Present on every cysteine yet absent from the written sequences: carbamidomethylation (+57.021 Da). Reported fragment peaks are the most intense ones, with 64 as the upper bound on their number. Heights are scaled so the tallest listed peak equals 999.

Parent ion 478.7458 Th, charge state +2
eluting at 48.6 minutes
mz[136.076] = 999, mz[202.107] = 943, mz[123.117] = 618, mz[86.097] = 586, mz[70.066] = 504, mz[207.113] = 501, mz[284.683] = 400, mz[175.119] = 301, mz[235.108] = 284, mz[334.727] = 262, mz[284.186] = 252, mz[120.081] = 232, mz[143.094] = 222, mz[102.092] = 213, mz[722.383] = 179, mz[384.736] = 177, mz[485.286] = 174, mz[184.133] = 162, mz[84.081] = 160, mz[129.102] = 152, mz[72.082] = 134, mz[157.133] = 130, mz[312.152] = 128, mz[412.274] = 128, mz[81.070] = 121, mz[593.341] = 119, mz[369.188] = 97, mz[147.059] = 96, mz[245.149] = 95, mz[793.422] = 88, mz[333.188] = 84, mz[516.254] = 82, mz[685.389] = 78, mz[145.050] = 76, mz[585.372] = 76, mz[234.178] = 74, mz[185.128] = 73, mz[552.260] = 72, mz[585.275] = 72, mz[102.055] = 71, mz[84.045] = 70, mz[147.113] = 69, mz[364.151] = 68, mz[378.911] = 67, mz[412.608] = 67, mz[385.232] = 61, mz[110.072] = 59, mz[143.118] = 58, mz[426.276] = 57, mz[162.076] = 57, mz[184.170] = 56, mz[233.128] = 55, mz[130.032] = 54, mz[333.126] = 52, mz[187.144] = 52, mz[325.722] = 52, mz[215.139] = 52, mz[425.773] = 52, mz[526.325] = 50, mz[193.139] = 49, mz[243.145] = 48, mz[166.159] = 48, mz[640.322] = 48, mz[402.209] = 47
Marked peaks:
136.076  immonium Y
86.097  immonium L/I
207.113  a(2)
175.119  y(1)
235.108  b(2)
120.081  immonium F
722.383  y(6)
593.341  y(5)
793.422  y(7)
333.188  y(3)
102.055  immonium E
84.045  immonium E-H2O
364.151  b(3)
Peptide: YAELFSAR - 98%
Modified residues: none
Chemical formula: C44H65N11O13
Monoisotopic mass: 955.4763 Da
Precursor mass error: +0.7 ppm
Explained intensity: 34%
Backbone bonds with an ion: 5 of 7
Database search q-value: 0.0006
From protein: Signal peptide peptidase (signal, D8LBW2)

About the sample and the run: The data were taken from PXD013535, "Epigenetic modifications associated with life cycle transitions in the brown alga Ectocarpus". Origin (species): Ectocarpus siliculosus. Conditions of this sample: strain: Ec32; material: histones from isolated nuclei; extract: acid-extracted histones, SDS-PAGE gel band, protease digest. Enzyme: trypsin. Instrument used: Q Exactive HF-X. Fragmentation used: HCD.